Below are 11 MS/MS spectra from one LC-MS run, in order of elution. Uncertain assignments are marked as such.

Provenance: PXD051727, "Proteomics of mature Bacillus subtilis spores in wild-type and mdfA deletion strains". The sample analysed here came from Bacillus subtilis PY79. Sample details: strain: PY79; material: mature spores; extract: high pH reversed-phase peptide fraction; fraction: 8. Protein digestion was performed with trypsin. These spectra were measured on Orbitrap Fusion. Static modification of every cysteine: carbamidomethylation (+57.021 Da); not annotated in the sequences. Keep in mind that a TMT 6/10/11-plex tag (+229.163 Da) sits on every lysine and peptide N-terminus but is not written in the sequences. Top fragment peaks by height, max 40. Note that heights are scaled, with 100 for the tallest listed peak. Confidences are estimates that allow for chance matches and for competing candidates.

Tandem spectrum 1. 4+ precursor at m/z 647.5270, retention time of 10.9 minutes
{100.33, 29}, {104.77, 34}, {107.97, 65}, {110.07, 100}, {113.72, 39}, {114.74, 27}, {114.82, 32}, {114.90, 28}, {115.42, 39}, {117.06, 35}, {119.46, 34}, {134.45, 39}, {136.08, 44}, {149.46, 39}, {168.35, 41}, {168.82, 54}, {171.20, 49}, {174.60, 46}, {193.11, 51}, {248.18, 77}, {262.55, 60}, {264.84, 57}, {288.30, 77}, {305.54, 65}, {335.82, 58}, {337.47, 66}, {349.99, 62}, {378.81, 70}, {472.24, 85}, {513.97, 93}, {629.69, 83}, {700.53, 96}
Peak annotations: nothing assigned
Top candidate: not identified
Measured neutral mass: 2586.079 Da

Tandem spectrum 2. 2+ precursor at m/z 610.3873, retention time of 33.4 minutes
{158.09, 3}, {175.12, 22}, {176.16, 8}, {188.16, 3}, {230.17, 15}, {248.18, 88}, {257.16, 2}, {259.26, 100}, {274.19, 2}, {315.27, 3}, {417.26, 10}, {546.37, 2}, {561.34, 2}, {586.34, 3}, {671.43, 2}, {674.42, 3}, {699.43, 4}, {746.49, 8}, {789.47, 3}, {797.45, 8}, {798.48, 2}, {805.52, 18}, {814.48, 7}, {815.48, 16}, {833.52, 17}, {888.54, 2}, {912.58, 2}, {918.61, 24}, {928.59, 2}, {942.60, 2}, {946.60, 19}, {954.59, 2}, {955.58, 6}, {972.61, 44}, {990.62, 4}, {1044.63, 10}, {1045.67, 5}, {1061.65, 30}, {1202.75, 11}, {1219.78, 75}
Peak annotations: nothing assigned
Top candidate: none found
Measured neutral mass: 1218.760 Da

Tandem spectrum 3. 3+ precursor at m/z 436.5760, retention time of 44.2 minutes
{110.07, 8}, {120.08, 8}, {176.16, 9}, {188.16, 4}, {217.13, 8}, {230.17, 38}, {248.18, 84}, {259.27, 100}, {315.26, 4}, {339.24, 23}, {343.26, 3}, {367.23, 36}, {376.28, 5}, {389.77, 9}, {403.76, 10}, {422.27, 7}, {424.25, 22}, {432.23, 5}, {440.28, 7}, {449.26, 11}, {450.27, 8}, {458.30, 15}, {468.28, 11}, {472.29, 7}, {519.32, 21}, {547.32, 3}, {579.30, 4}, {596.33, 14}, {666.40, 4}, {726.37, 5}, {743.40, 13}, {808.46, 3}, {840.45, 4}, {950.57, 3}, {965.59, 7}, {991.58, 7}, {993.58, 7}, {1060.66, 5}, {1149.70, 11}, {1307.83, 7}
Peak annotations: nothing assigned
Top candidate: no confident match
Measured neutral mass: 1306.706 Da

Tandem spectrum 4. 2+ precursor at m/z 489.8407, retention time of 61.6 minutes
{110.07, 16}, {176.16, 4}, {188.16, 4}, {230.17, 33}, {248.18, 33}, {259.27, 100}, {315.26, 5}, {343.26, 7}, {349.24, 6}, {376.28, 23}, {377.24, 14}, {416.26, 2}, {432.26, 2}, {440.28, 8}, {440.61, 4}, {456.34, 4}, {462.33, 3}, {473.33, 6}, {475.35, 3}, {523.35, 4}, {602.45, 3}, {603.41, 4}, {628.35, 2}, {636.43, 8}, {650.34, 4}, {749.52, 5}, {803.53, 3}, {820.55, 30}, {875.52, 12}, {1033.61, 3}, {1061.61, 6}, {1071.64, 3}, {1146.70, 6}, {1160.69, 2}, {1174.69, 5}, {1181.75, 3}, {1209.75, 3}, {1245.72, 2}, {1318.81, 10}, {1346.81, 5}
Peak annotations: nothing assigned
Top candidate: no reliable match
Measured neutral mass: 977.667 Da

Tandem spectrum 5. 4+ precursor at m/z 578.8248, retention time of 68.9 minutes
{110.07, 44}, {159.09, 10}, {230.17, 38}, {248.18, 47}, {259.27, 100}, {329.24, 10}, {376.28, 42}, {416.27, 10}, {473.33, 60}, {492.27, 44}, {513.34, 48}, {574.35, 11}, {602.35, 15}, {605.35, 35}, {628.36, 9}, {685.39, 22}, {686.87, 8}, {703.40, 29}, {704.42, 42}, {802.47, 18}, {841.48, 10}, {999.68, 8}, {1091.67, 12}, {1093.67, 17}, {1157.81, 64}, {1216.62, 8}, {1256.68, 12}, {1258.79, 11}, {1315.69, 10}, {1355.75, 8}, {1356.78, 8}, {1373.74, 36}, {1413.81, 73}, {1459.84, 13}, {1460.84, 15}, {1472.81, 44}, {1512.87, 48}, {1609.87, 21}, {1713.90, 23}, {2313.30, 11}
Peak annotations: y_2+ (473.33) | b_2+ (492.27) | Imm-H (110.07) | b_4+ (704.42) | y_1+ (376.28) | intact tag (230.17) | b_3+ (605.35) | b_5+ (841.48) | Imm-W (159.09) | y_9++ (686.87)
Top candidate: FDLVHVCNRPSWVPK (high)
Calculated monoisotopic mass: 2311.2665 Da | Matched intensity: 30% | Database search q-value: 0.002 | Measured neutral mass: 2311.270 Da

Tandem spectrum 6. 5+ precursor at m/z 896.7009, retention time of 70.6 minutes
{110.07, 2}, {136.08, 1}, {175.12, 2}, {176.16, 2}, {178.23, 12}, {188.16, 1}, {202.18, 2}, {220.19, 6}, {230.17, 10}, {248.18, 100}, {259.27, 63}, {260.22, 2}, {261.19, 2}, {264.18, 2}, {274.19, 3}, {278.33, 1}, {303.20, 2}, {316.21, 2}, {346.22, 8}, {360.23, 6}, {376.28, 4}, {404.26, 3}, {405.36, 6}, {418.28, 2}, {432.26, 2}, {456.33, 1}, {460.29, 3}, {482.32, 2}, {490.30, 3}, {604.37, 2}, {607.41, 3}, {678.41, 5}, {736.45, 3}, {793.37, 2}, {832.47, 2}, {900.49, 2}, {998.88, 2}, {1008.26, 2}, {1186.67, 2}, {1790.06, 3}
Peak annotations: nothing assigned
Top candidate: no confident match
Measured neutral mass: 4478.468 Da

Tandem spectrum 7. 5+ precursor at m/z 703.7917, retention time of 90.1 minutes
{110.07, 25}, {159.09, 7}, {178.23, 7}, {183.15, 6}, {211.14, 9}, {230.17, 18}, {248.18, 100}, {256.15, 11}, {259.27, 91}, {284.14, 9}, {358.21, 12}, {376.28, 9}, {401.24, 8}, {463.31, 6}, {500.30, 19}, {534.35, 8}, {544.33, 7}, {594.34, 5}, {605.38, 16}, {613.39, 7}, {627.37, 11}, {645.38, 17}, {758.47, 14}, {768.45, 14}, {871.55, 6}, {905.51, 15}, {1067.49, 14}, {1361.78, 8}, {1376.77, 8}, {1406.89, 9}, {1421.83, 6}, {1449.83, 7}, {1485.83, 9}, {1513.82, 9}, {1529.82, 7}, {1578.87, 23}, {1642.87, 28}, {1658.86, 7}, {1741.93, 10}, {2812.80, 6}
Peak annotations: Imm-H (110.07) | intact tag (230.17) | y_4+ (605.38) | y_6+ (905.51) | y_5+ (768.45) | y_1+ (376.28) | y_10+ (1361.78) | y_3+ (534.35) | Imm-W (159.09) | y_2+ (463.31)
Top candidate: GTVINM(+15.99)SSVHEKIPWPLFVHYAASK (high)
Calculated monoisotopic mass: 3513.9415 Da | Matched intensity: 21% | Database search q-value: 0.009 | Measured neutral mass: 3513.922 Da

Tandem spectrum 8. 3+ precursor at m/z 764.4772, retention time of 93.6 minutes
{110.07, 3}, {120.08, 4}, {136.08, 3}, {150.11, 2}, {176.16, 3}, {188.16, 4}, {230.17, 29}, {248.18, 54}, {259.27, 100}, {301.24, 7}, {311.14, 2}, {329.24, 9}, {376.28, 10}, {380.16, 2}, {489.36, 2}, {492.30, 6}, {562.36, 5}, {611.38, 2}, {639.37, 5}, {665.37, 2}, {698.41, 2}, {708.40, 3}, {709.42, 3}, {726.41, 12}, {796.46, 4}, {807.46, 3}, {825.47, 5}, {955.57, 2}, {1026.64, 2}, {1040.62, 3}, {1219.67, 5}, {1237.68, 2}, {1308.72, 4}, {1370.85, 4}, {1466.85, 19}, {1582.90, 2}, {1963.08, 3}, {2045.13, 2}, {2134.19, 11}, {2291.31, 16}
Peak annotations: nothing assigned
Top candidate: unidentified
Measured neutral mass: 2290.410 Da

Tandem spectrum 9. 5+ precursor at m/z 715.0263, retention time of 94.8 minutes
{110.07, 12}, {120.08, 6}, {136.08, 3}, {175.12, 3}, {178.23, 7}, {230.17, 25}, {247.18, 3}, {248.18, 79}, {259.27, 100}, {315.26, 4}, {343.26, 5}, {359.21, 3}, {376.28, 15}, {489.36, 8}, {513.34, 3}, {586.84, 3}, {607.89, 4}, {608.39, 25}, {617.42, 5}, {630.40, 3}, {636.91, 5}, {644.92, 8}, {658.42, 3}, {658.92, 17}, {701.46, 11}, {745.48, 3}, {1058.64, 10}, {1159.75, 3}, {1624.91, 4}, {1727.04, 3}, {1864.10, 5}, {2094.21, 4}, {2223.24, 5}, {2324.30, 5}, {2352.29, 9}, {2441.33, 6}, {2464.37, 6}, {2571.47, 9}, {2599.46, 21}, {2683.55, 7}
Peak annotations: nothing assigned
Top candidate: unidentified
Measured neutral mass: 3570.095 Da

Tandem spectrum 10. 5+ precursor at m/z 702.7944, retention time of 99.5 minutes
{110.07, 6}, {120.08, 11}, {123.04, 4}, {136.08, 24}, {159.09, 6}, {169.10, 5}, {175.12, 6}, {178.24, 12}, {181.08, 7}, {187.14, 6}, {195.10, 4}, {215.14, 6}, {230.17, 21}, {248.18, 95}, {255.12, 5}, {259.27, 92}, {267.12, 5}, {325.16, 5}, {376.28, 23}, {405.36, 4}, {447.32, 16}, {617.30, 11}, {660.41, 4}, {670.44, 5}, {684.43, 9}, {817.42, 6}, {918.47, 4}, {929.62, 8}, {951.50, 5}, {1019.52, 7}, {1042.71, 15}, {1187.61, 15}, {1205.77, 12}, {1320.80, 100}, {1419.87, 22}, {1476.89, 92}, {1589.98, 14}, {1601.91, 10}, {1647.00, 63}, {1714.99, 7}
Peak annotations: nothing assigned
Top candidate: unidentified
Measured neutral mass: 3508.936 Da

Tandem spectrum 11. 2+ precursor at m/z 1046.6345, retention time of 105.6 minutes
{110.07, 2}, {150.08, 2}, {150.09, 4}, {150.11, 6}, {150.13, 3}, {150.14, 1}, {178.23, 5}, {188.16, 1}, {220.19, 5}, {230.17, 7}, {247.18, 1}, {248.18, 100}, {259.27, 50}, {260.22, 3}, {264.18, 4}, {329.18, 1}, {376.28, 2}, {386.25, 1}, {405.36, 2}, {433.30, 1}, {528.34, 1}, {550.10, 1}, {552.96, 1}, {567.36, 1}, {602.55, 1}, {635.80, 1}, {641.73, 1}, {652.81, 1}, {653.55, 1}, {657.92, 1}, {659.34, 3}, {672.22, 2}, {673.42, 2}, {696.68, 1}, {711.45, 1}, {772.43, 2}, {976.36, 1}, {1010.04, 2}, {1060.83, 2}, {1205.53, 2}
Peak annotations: nothing assigned
Top candidate: unknown
Measured neutral mass: 2091.254 Da